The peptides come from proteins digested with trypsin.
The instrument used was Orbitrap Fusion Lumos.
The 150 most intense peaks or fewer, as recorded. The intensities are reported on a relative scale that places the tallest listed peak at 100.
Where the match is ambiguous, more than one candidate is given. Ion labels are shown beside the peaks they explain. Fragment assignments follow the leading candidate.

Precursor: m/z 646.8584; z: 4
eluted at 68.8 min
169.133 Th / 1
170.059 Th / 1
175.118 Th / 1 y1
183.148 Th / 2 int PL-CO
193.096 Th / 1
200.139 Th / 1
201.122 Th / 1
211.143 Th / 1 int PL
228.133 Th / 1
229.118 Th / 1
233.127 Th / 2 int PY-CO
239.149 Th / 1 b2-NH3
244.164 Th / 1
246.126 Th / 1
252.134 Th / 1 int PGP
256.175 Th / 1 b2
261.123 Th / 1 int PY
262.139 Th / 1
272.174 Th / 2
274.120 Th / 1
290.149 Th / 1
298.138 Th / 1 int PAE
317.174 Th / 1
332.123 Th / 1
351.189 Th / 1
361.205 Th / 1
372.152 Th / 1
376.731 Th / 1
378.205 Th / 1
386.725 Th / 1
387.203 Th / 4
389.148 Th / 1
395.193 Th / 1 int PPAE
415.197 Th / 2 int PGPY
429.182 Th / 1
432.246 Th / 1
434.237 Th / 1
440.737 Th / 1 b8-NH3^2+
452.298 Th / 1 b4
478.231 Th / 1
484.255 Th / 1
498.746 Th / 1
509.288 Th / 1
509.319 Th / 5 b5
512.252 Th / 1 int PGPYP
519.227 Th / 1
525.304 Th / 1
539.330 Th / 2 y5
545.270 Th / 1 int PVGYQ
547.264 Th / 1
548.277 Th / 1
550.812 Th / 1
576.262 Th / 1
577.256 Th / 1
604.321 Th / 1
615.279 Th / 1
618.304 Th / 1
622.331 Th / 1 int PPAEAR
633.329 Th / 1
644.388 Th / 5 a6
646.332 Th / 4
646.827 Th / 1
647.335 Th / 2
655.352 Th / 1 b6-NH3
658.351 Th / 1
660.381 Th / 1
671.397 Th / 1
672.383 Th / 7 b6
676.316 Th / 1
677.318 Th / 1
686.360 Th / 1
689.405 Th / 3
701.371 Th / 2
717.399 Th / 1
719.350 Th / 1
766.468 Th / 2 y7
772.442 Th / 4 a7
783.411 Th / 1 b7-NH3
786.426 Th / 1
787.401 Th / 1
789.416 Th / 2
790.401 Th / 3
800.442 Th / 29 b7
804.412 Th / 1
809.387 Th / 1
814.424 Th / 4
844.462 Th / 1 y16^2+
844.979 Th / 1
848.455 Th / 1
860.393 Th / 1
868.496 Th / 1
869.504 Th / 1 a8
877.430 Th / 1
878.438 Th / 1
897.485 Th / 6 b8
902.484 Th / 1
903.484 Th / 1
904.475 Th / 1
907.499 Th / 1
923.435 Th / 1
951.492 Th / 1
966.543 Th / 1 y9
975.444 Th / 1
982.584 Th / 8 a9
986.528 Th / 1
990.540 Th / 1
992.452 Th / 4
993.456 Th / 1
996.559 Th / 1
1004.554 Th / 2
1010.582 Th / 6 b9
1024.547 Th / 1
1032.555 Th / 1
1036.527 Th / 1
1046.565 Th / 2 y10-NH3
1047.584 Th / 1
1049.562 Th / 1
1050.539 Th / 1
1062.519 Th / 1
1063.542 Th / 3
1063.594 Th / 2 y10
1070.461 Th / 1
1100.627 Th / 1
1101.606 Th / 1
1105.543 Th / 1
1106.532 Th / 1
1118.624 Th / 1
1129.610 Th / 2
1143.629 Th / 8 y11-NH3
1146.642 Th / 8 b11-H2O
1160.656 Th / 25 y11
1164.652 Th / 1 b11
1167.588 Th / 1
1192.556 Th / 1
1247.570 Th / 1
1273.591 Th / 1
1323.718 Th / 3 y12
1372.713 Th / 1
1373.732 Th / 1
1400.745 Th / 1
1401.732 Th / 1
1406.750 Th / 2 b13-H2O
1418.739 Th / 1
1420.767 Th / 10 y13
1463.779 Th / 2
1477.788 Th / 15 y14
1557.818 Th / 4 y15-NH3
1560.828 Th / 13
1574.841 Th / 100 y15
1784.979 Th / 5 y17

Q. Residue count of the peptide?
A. Peptide length = 24 residues.

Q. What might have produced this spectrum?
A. VRPVGYQPLPGPYPPAEARPPVAR, secure, 99%

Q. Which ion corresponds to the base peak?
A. Peak m/z 1574.841 -> y15: the last 15 residues (PGPYPPAEARPPVAR), charge 1+.